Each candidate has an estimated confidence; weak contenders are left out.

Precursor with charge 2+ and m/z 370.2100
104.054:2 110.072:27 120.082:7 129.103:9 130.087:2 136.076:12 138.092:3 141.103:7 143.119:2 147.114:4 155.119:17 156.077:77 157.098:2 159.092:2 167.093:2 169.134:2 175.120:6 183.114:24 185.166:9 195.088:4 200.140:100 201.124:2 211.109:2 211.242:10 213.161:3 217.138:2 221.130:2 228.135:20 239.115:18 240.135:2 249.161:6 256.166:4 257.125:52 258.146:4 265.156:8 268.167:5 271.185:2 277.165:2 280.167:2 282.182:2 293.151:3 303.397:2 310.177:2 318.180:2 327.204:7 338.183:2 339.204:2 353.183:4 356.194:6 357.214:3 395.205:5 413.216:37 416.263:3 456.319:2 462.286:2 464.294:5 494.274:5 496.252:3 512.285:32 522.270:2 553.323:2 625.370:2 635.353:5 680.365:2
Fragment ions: 200.140: a2, 156.077: y1, 257.125: y2, 413.216: y4, 512.285: y5, 110.072: imm H, 183.114: int VT-H2O, 228.135: b2, 239.115: y2-H2O, 129.103: int VG-CO, 185.166: int LV-CO, 327.204: b3, 356.194: y3, 395.205: y4-H2O, 494.274: y5-H2O, 258.146: int GVT, 256.166: int VGV, 357.214: int VGVT, 213.161: int LV, 625.370: y6, 157.098: int VG, 201.124: int VT, 211.109: b2-NH3, 240.135: int GVT-H2O, 338.183: y3-H2O, 310.177: b3-NH3
ID: NLVGVTH
Chance of being right: 99%
Molecular formula: C32H54N10O10
Theoretical neutral mass: 738.4024 Da
Share of listed intensity explained: 75%
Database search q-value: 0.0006
From protein: Cytochrome c1, heme protein, mitochondrial (Cyt-c1, Q9VRL0)
Residues: 115-121
Species: Drosophila melanogaster
Observed mass: 738.405 Da

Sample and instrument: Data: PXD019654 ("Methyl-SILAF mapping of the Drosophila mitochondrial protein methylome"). Sample species: Drosophila melanogaster. Proteins were proteolysed with trypsin. Fragmentation was carried out by HCD.